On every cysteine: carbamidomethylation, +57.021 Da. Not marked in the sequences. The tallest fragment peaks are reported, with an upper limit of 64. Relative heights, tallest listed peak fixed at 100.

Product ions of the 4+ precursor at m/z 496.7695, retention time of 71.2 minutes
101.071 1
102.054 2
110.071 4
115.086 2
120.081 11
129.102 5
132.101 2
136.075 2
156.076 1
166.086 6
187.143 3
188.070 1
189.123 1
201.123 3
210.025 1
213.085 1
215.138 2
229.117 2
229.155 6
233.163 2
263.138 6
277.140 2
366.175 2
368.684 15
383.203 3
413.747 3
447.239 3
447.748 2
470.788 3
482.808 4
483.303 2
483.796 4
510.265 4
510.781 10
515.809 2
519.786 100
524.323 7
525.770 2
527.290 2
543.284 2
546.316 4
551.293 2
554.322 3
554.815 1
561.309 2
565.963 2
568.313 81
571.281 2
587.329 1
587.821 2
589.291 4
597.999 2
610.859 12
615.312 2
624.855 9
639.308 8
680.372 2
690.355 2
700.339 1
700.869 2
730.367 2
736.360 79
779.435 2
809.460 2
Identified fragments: b(9)++ = 519.786, b(10)++ = 568.313, y(6) = 736.360, y(6)++ = 368.684, F immonium = 120.081, b(9)-H2O++ = 510.781, b(11)++ = 624.855, y(5) = 639.308, y(1) = 166.086, y(4) = 510.265, IT-CO internal = 187.143, b(7)++ = 413.747, PER internal = 383.203, IT internal = 215.138, y(10)-NH3++ = 571.281, b(7)-NH3 = 809.460, PLPERS internal = 680.372, E immonium = 102.054, PD internal = 213.085
Rank 1: GERITLRPDPLPERSTF - 90%
Modifications: none
Calculated mass: 1983.0538 Da
Mass error: -2.5 ppm
Intensity explained: 74%
Bonds covered: 7 of 16
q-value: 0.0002
From protein: YLP motif-containing protein 1 (YLPM1, P49750)
Protein's organism: Homo sapiens
Measured neutral mass: 1983.049 Da

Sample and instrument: This one is from Homo sapiens. Sample conditions: material: prefrontal cortex, sarkosyl-insoluble filament extract; clinical group: FTLD-TDP type C; extract: sarkosyl-insoluble, chymotrypsin digest; fraction: 4. Protease used: chymotrypsin. Instrument and fragmentation method: Q Exactive Plus, HCD.